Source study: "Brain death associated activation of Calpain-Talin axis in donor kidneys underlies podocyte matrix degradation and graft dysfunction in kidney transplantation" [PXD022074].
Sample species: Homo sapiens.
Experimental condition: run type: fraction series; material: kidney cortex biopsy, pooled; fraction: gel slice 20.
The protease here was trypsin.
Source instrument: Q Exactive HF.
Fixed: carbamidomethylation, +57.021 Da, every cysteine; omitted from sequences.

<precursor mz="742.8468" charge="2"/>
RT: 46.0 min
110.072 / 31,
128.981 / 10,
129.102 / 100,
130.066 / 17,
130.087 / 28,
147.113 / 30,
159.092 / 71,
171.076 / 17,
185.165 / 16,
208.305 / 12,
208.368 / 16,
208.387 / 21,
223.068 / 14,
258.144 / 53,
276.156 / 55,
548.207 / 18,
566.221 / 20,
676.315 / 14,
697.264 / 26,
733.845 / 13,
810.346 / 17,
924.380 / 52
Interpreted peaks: 147.11 [y1 +K] | 276.16 [y2 +E] | 566.22 [b4] | 697.26 [b5 +M] | 810.35 [b6 +I] | 924.38 [b7 +N] | 129.10 [y1-18] | 130.09 [y1-17] | 258.14 [y2-18] | 548.21 [b4-18] | 733.85 [prec-18^2] | 110.07 [immonium H] | 159.09 [immonium W]
Putative peptide: (ac)-EQEHMINWVEK
Estimated probability: 0.80
Other candidates: n/a
Precursor neutral mass: 1483.679 Da